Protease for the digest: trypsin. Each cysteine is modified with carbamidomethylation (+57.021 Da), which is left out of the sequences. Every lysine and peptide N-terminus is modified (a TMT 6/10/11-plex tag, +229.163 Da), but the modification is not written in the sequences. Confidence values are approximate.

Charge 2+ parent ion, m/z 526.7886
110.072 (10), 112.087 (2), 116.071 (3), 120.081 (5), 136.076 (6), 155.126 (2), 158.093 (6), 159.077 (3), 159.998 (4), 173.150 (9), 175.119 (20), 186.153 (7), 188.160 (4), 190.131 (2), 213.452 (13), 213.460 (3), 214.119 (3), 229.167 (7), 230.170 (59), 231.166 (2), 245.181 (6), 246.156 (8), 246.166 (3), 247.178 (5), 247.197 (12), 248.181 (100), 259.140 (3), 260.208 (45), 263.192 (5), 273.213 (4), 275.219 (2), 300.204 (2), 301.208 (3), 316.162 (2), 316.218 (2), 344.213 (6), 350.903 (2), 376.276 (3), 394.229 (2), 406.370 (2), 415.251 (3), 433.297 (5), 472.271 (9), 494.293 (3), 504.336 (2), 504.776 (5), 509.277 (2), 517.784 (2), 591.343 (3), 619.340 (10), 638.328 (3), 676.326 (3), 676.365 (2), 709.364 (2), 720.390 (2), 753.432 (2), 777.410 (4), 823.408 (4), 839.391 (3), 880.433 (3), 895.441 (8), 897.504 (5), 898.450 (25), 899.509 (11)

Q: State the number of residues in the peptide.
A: A total of 8 residues.

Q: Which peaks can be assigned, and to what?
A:
- intact tag, 230.170
- y1, 175.119
- b4, 619.340
- b3, 472.271
- y1-NH3, 158.093
- b1, 344.213
- immonium F, 120.081
- b6, 777.410
- y6, 638.328
- b2, 415.251
- y2-NH3, 259.140
- a4, 591.343
- y7, 709.364
- a1, 316.218
- b5, 720.390
- parent-H2O++, 517.784
- y3-NH3, 316.162
- immonium R-NH3, 112.087

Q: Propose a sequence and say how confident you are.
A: {"NAGFTGTR": "99%"}

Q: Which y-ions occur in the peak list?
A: y1, y6 and y7.